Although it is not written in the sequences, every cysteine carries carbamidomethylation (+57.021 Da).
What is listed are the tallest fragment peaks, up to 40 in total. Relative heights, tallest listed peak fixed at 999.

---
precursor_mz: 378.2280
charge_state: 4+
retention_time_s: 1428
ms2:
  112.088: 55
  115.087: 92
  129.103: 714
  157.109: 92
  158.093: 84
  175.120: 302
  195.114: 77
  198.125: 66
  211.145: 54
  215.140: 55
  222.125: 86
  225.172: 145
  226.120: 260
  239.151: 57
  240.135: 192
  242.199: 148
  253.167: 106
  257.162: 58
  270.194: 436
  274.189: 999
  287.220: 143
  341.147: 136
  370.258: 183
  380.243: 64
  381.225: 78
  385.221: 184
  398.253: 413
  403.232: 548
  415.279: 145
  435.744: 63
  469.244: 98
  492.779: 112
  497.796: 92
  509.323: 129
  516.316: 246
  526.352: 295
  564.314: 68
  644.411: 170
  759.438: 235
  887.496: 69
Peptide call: RLQKPQDKLEVR, firm
PTMs: none
Molecular formula: C65H116N22O19
Calculated monoisotopic mass: 1508.8787 Da
Backbone bonds with an ion: 10 of 11
Protein: Phospholipase B1, membrane-associated (PLB1, Q6P1J6)
Taxon: Homo sapiens
Order taken from the database: R1-L2
Peak identities: 274.189 y2 | 403.232 y3 | 270.194 b2 | 398.253 b3 | 175.120 y1 | 526.352 b4 | 226.120 internal-PQ | 516.316 y4 | 759.438 y6 | 385.221 y3-18 | 370.258 a3 | 644.411 y5 | 242.199 a2 | 341.147 internal-PQD | 509.323 b4-17 | 492.779 y8^2+ | 253.167 b2-17 | 469.244 internal-KPQD | 497.796 b8^2+ | 157.109 y1-18 | 158.093 y1-17 | 381.225 b3-17 | 887.496 y7 | 198.125 internal-PQ-28 | 380.243 b3-18 | 435.744 y7-17^2+ | 257.162 y2-17 | 112.088 imm R-17

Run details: The sample material stems from Homo sapiens. How were the ions fragmented? By HCD.